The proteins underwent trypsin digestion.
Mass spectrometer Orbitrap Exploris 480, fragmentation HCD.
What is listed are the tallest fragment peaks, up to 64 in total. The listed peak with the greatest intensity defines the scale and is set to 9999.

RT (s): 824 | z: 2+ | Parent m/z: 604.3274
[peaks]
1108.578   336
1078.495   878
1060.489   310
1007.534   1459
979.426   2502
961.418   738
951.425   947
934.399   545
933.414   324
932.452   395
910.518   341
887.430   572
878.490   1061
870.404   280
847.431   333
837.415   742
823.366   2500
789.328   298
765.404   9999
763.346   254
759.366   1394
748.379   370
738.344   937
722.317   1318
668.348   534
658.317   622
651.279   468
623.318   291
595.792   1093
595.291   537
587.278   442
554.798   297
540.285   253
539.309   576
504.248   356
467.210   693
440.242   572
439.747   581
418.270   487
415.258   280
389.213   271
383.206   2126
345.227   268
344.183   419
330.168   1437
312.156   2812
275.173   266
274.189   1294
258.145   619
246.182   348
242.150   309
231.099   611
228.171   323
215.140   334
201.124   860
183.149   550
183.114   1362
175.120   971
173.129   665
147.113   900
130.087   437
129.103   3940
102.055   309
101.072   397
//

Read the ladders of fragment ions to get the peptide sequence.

With m/z 604.3274 and charge 2+, the precursor has a neutral mass of 1206.640 Da.

y series | from C-terminus | start H2O + H+ (19.018):
y1 175.120: +156.102 = R
y3 440.242: +265.122 = a mass that would fit H + Q
y4 539.309: +99.067 = V
y5 668.348: +129.039 = E
y6 765.404: +97.056 = P
y7 878.490: +113.086 = L/I
y8 1007.534: +129.044 = E
y9 1108.578: +101.044 = T
MH+ exceeds the last y ion by 99.07, corresponding to V

Reading the b ions from the N-terminus, with a proton (1.007) as the start:
b2 201.124: +200.117 = a mass that would fit L/I + S, or T + V
b3 330.168: +129.044 = E

So far the sequence reads VTELPEV<gap 265.122>R, with masses in place of the unread parts. Read L as L or I.

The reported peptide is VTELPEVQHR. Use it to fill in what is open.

Gap 265.122 -> QH (265.117)
The whole peptide comes to 1206.636 Da, against 1206.640 measured.

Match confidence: very high
Peak assignments: 101.072 -> Q immonium, 102.055 -> E immonium, 173.129 -> a2, 175.120 -> y1, 183.114 -> b2-H2O, 201.124 -> b2, 231.099 -> internal TE, 312.156 -> b3-H2O, 330.168 -> b3, 344.183 -> internal TEL, 383.206 -> y6++, 439.747 -> y7++, 440.242 -> y3, 539.309 -> y4, 554.798 -> y9++, 668.348 -> y5, 748.379 -> y6-NH3, 765.404 -> y6, 878.490 -> y7, 1007.534 -> y8, 1108.578 -> y9
Apparently also in the isolation window: SGLQTAM[Oxidation]DDVR (2+, m/z 604.79): 258.145 -> b3, 274.189 -> y2, 651.279 -> y5, 722.317 -> y6, 823.366 -> y7, 951.425 -> y8